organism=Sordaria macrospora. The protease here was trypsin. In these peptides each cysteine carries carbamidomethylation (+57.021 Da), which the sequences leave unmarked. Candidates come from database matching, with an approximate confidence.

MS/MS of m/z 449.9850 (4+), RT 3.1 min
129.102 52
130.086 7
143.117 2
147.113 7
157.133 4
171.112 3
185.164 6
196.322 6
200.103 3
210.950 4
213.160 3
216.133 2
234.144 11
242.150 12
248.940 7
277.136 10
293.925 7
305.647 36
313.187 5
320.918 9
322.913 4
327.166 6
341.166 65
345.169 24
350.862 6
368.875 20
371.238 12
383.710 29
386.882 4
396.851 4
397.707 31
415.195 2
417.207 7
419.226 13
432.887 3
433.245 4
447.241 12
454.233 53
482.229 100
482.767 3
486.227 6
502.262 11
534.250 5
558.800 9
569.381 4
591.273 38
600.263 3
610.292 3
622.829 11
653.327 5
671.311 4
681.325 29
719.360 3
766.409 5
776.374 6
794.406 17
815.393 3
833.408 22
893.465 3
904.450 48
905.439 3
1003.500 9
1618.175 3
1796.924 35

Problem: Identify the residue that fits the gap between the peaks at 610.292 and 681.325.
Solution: Subtraction gives 71.033, which matches the residue mass of alanine (A) (71.037).

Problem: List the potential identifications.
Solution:
  RMGHAGAIVAGGKGDANSK (prob. 99%)

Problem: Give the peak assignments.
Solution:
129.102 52 y1-H2O
130.086 7 y1-NH3
143.117 2 int(VA-CO)
147.113 7 y1
157.133 4 ?
171.112 3 int(VA)
185.164 6 int(IV-CO)
196.322 6 ?
200.103 3 int(AGA)
210.950 4 ?
213.160 3 int(IV)
216.133 2 y2-H2O
234.144 11 y2
242.150 12 int(GAI)
248.940 7 ?
277.136 10 b5^2+
293.925 7 ?
305.647 36 b6^2+
313.187 5 int(AGAI)
320.918 9 ?
322.913 4 ?
327.166 6 ?
341.166 65 b7^2+
345.169 24 b3
350.862 6 ?
368.875 20 ?
371.238 12 ?
383.710 29 ?
386.882 4 ?
396.851 4 ?
397.707 31 b8^2+
415.195 2 ?
417.207 7 y9^2+
419.226 13 y4
432.887 3 ?
433.245 4 ?
447.241 12 b9^2+
454.233 53 a4
482.229 100 b4
482.767 3 ?
486.227 6 ?
502.262 11 y11^2+
534.250 5 y5
558.800 9 y12^2+
569.381 4 ?
591.273 38 y6
600.263 3 ?
610.292 3 b6
622.829 11 y14^2+
653.327 5 a7
671.311 4 ?
681.325 29 b7
719.360 3 y7
766.409 5 a8
776.374 6 ?
794.406 17 b8
815.393 3 y9-H2O
833.408 22 y9
893.465 3 ?
904.450 48 y10
905.439 3 ?
1003.500 9 ?
1618.175 3 ?
1796.924 35 p